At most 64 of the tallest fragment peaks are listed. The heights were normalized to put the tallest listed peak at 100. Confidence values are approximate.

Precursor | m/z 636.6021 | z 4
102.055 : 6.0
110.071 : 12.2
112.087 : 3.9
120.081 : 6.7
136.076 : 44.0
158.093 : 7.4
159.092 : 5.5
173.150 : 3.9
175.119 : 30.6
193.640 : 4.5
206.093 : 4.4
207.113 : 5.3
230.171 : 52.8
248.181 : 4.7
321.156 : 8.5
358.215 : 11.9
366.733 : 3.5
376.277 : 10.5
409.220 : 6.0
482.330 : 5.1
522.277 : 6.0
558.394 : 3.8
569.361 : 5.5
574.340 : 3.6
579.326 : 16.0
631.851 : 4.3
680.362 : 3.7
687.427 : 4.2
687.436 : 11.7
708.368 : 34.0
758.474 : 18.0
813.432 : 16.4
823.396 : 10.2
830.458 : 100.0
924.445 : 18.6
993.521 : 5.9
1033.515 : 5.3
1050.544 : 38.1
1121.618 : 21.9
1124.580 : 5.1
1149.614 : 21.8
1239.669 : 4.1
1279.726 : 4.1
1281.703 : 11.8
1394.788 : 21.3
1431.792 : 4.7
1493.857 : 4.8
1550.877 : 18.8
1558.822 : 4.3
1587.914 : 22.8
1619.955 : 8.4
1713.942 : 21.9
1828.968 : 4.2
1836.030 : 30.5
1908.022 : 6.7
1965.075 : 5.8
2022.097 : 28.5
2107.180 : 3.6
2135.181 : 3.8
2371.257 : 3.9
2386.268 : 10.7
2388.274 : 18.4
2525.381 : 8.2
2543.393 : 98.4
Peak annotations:
- y1 +R, 175.119
- y3 +AY, 409.220
- y5 +GI, 579.326
- y6 +E, 708.368
- y7 +D, 823.396
- y8 +T, 924.445
- y9 +K(+229.16), 1281.703
- y10 +L, 1394.788
- y11 +V, 1493.857
- y12 +G, 1550.877
- y13 +Y, 1713.942
- y14 +D, 1828.968
- b1²⁺ +(+229.16)-R, 193.640
- b4²⁺ +LSE, 358.215
- b5 +D, 830.458
- b6 +Y, 993.521
- b7 +G, 1050.544
- b8 +V, 1149.614
- b9²⁺ +L, 631.851
- b10 +K(+229.16), 1619.955
- b11³⁺ +T, 574.340
- b12 +D, 1836.030
- b13 +E, 1965.075
- b14 +G, 2022.097
- b15 +I, 2135.181
- y1-NH3, 158.093
- y2-NH3, 321.156
- b2-NH3, 482.330
- b3-NH3, 569.361
- b5-NH3, 813.432
- b7-NH3, 1033.515
- a3, 558.394
- a8, 1121.618
- a15, 2107.180
- p, 2543.393
- internal LK(+229.16)TD, 687.427
- imm E, 102.055
- imm R-NH3, 112.087
- imm Y, 136.076
- cleaved tag, 230.171
Suggested sequence: (+229.16)-RLSEDYGVLK(+229.16)TDEGIAYR, 99%
Modified residues: a TMT 6/10/11-plex tag on the N-terminus and a TMT 6/10/11-plex tag on K10
Molecular formula: C107[13C]8H185N27[15N]2O35
Monoisotopic mass: 2542.3797 Da
Error: -0.2 ppm
Explained intensity: 80%
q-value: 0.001
Measured neutral mass: 2542.379 Da
Residues whose order the peaks leave open: L2-E4, A16-Y17

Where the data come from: The sample was prepared from Homo sapiens. Sample conditions: strain: iPSC line with NKX2-1 GFP and SFTPC tdTomato reporters; material: iPSC-derived alveolar epithelial type 2 cells; genotype: doxycycline-inducible KRAS G12D in AAVS1; extract: whole proteome; tmt mix: doxycycline vs vehicle. Digestion protease: trypsin. MS used: Q Exactive HF-X. Multiply charged fragments may be listed at their singly charged m/z, since the data were charge-deconvoluted.